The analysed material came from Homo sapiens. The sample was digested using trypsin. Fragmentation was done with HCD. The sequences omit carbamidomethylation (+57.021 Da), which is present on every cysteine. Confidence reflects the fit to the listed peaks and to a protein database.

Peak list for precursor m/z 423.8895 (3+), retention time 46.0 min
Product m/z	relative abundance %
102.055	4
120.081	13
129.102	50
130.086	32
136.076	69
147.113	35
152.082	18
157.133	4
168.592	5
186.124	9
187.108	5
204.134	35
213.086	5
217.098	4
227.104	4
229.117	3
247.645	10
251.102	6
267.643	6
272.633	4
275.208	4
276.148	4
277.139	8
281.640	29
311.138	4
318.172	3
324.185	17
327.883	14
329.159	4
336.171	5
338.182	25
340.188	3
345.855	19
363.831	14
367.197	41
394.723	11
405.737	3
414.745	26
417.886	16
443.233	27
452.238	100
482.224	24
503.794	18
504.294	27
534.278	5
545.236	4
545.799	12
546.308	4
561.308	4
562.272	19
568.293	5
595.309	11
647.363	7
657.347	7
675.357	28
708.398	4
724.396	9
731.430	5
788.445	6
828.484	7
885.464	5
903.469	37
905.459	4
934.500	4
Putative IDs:
#1 (ac)-HRPELIDYGK	99%
Monoisotopic mass: 1268.6513 Da
Precursor mass error: -3.7 ppm
From protein: Alpha-actinin-1 (ACTN1, P12814)
Location: 186-195
Order taken from the database: P3-E4
Peak assignments: 102.055 immonium E, 129.102 y(1)-H2O, 130.086 y(1)-NH3, 136.076 immonium Y, 147.113 y(1), 152.082 a(1), 168.592 b(2)²⁺, 186.124 y(2)-H2O, 187.108 y(2)-NH3, 204.134 y(2), 227.104 int PE, 229.117 int ID, 272.633 b(4)-H2O²⁺, 281.640 b(4)²⁺, 338.182 b(5)²⁺, 340.188 int PEL, 367.197 y(3), 394.723 b(6)²⁺, 417.886 prec-H2O³⁺, 443.233 b(7)-H2O²⁺, 452.238 b(7)²⁺, 482.224 y(4), 534.278 a(4), 545.799 y(9)²⁺, 562.272 b(4), 568.293 int PELID, 595.309 y(5), 647.363 a(5), 657.347 b(5)-H2O, 675.357 b(5), 708.398 y(6), 788.445 b(6), 885.464 b(7)-H2O, 903.469 b(7)